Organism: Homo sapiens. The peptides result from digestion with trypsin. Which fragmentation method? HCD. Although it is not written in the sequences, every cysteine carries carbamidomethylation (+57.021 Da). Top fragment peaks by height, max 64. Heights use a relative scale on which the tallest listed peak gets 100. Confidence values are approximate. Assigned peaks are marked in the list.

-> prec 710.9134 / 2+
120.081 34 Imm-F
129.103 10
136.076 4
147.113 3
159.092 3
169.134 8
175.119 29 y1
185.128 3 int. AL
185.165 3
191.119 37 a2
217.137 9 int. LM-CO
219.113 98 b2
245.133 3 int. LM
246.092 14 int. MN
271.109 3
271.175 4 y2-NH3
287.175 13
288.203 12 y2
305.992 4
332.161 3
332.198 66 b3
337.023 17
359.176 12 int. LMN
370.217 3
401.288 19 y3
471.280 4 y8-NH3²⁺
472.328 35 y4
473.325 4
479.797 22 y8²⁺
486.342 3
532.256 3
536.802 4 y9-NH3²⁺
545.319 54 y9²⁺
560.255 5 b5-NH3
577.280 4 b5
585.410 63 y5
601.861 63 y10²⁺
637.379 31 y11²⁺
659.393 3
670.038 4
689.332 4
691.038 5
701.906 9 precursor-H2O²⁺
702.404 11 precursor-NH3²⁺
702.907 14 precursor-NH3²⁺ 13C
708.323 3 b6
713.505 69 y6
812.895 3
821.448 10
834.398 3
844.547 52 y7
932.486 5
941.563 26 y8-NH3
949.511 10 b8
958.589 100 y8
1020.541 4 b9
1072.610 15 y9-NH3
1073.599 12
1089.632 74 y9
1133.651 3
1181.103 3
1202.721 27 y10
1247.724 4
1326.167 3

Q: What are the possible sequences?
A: FALMNMKLALIR
Conf.: 99%

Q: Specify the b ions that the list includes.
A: b2, b3, b5, b6, b8 and b9.